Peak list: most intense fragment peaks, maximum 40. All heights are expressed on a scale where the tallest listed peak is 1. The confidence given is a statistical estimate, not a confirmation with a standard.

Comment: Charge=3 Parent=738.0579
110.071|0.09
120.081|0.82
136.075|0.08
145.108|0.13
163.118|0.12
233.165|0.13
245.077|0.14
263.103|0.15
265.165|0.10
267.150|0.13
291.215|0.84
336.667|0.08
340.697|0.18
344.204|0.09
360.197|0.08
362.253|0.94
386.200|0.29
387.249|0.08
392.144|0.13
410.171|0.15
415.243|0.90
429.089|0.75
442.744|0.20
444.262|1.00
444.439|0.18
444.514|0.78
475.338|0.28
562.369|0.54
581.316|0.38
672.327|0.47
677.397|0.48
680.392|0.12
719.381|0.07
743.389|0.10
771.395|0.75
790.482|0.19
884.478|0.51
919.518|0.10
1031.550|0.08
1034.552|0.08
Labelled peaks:
y1 +K(itraq4): 291.215
y2 +A: 362.253
y3 +I: 475.338
y4 +S: 562.369
y5 +D: 677.397
y6 +L: 790.482
y7 +E: 919.518
y8 +D: 1034.552
b2 +(itraq4)-QA: 344.204
b3 +A: 415.243
b5 +PC(cam): 672.327
b6 +V: 771.395
b7 +L: 884.478
b8 +F: 1031.550
a3: 387.249
int(DE): 245.077
int(FD): 263.103
int(FDE): 392.144
int(FFD): 410.171
imm. F: 120.081
Match: (itraq4)-QAAPC(cam)VLFFDELDSIAK(itraq4) (confidence 99%)
Theoretical neutral mass: 2211.1489 Da
Precursor mass error: +1.3 ppm
Matched intensity: 61%
Cleavages seen: 14 of 16
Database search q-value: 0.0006
Species: Homo sapiens
Residues whose order the peaks leave open: Q1-A2, P4-C5

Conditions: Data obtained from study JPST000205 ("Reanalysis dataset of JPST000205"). organism=Homo sapiens. Conditions of this sample: strain: HCT116; material: cells; health: colorectal cancer; itraq mix: metastatic clone (116, 117) vs non-metastatic parent clone (114, 115). The protease used was trypsin. Acquisition was done on LTQ Orbitrap Velos.